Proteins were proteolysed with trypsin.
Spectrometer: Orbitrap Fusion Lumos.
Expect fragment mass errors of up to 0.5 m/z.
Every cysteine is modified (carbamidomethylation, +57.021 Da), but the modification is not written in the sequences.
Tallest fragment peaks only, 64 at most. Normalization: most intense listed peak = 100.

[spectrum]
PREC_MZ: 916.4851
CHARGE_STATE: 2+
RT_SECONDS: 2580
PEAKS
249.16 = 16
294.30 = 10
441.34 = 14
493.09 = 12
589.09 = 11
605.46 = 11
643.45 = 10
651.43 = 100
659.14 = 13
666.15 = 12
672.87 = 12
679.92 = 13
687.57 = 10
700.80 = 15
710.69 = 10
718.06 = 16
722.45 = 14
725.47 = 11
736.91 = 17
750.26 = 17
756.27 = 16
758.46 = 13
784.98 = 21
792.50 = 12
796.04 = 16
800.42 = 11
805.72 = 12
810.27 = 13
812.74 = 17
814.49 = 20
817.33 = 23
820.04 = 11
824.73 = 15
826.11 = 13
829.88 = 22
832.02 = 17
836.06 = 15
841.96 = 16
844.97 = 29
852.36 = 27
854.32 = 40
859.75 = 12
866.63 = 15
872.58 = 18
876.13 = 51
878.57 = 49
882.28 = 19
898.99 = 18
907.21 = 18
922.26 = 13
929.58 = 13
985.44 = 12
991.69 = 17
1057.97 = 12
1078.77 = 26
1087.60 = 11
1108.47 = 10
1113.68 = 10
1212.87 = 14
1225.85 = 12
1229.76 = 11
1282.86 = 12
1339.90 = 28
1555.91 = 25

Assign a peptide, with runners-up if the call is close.
YISEGGFSIGAVPLFFK
P(correct): 0.99

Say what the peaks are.
m/z 294.30: y2 +FK
m/z 441.34: y3 +F
m/z 651.43: y5 +PL
m/z 878.57: y8 +GAV
m/z 991.69: y9 +I
m/z 1078.77: y10 +S
m/z 1225.85: y11 +F
m/z 1282.86: y12 +G
m/z 1339.90: y13 +G
m/z 1555.91: y15 +SE
m/z 249.16: a2

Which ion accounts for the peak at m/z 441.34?
The peak at m/z 441.34 comes from y3, that is, the last 3 residues (FFK), charge 1+.

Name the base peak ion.
The annotation at m/z 651.43 is y5, which stands for the last 5 residues (PLFFK), charge 1+.

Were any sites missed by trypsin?
No.